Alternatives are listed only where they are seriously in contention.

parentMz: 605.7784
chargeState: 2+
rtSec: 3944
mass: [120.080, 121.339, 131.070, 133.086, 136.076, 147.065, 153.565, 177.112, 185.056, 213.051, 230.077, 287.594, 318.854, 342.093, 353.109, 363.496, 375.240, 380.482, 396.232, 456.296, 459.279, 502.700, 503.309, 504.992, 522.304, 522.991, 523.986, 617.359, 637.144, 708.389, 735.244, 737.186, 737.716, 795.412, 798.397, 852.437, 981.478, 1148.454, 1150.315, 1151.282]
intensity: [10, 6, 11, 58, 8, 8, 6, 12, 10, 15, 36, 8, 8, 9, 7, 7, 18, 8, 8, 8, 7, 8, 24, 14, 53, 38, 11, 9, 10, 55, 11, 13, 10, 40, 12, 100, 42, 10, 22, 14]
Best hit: DNEGSWFRSL [near certain]
Modifications: none
Formula: C53H75N15O18
Monoisotopic mass: 1209.5415 Da
Error: +0.7 ppm
Backbone bonds with an ion: 6 of 9
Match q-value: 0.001
Organism: Homo sapiens
Precursor neutral mass: 1209.542 Da
Order taken from the database: D1-N2, R8-L10
Fragment matches: 120.080 = imm. F; 213.051 = b2-NH3; 230.077 = b2; 342.093 = b3-NH3; 375.240 = y3; 522.304 = y4; 708.389 = y5; 795.412 = y6; 852.437 = y7; 981.478 = y8

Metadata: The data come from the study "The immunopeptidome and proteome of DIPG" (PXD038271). The sample analysed here came from Homo sapiens. Keep in mind that nobody digested this sample with a protease before measuring it.